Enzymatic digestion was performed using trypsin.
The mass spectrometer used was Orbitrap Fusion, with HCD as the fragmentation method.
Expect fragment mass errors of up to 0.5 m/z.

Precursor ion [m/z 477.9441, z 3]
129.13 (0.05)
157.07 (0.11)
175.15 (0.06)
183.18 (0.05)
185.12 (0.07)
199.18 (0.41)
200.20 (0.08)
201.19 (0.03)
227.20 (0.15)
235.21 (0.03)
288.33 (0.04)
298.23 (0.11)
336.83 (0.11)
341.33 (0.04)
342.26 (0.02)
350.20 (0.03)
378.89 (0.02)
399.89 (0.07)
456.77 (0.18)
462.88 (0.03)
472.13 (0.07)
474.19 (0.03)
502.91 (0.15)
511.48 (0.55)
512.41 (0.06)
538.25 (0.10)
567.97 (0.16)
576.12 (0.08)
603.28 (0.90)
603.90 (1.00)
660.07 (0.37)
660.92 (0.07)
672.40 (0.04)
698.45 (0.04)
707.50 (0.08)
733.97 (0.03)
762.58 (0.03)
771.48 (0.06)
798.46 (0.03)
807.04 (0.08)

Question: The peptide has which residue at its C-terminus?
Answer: R, that is, arginine.

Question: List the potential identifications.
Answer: IIALPHDNRQVR, probability 99%

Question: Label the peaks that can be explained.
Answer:
y1-H2O: 157.07
y1: 175.15
a2: 199.18
b2: 227.20
b3: 298.23
y5++: 336.83
y7++: 462.88
p-H2O+++: 472.13
y8++: 511.48
y9++: 567.97
y10++: 603.28
y11++: 660.07
y5: 672.40

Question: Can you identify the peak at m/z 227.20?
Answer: At m/z 227.20 the ion is b2, which denotes the first 2 residues (II), charge 1+.

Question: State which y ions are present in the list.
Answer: y1, y5, y7, y8, y9, y10 and y11.